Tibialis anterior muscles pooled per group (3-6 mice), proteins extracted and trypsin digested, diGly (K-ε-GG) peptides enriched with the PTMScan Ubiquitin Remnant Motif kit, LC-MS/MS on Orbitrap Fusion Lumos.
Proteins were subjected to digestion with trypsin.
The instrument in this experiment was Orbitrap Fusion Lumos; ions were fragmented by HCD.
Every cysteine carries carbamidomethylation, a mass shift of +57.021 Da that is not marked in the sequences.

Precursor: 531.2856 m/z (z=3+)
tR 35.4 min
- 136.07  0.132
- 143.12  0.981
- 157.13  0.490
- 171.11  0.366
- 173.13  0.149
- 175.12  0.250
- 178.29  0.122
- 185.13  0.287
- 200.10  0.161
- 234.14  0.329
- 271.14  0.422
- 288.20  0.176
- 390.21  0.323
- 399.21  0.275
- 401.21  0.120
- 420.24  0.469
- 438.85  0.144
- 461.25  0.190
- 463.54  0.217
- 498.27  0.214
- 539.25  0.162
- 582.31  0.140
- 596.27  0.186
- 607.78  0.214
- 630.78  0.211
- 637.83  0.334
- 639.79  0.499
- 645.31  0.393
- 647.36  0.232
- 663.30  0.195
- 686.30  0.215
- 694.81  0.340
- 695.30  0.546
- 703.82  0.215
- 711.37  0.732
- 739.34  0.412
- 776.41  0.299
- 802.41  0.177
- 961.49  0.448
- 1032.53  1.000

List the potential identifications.
AVFK(gg)AGQENISVSK [confident]

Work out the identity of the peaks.
- y10, 1032.53
- a2, 143.12
- y12²⁺, 711.37
- y4, 420.24
- y9, 961.49
- b2, 171.11
- y11²⁺, 637.83
- y2, 234.14
- int. FK(gg), 390.21
- y7, 776.41
- y6, 647.36
- int. FK(gg)A, 461.25

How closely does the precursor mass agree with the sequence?
Calc. m/z 531.2861, error -1.0 ppm.

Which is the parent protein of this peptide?
Sodium/potassium-transporting ATPase subunit alpha-2 (Atp1a2, Q6PIE5), residues 429 to 442.

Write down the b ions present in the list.
b2.

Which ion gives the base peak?
m/z 1032.53 represents y10, namely the last 10 residues (AGQENISVSK), charge 1+.